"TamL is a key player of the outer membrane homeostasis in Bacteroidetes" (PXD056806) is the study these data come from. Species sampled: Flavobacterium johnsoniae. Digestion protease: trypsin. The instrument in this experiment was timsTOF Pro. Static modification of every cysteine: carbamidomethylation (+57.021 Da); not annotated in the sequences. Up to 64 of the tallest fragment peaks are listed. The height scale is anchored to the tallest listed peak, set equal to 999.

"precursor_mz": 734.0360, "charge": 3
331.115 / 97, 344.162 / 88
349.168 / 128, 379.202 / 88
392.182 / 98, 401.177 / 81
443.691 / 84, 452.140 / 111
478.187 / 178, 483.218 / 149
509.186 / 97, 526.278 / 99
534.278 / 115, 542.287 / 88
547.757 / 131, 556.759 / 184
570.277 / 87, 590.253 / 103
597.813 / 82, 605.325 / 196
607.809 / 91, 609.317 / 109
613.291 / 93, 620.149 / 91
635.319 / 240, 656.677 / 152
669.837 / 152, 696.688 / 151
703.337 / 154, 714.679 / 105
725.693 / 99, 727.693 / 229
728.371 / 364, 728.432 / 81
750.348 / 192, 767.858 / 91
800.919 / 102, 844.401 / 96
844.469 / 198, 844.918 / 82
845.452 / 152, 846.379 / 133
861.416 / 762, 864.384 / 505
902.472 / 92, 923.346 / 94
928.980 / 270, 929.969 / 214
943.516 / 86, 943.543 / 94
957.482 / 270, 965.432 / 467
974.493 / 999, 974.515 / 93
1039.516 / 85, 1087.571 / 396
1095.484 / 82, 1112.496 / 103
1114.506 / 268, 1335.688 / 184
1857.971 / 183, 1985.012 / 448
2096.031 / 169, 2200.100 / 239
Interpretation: MDKNTTGLLLFTNDTDMIR isolated at M+1
Confidence: 90%
Modifications: none
Elemental formula: C93H155N25O32S2
Measured neutral mass: 2199.086 Da (M+1 peak)
Stretches of unproven order: M1-T5, T6-L8, D16-R19
Explained peaks: 974.493 b9, 861.416 b8, 864.384 y7, 965.432 y8, 1087.571 b10, 957.482 b9-NH3, 635.319 y5, 727.693 prec-H2O+++, 750.348 y6, 556.759 y9++, 1335.688 b12, 478.187 internal FTND, 669.837 y11++, 483.218 y8++, 846.379 y7-H2O, 547.757 y9-H2O++, 534.278 y4, 609.317 b11-NH3++, 590.253 b5, 1112.496 y9, 844.401 b8-NH3, 613.291 y10++, 1095.484 y9-NH3